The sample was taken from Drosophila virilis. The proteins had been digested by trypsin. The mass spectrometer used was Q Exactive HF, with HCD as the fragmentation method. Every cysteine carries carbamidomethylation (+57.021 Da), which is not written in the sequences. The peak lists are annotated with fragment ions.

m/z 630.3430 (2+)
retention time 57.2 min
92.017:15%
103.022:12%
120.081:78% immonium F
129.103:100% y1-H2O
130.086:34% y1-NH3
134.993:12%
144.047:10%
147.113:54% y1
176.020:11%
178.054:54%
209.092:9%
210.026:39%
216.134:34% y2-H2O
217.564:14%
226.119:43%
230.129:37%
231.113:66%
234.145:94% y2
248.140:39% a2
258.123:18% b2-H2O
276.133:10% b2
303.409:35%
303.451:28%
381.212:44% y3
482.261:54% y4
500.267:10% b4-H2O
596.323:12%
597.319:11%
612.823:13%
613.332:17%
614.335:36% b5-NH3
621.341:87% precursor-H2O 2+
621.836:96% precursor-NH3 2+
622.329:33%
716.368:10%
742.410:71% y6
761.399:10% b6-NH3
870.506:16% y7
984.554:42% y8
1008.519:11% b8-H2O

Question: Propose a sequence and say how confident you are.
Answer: QFNKLFTFSK - near certain

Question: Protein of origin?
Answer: Exosome complex component 10 homolog (Dvir\GJ23053, B4M173), residues 888 to 897.

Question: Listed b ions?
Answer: b2.

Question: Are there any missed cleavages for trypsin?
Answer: Yes: after K4 (1 in all).

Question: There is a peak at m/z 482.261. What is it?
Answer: The peak at m/z 482.261 is assigned to y4, which represents the last 4 residues (TFSK), charge 1+.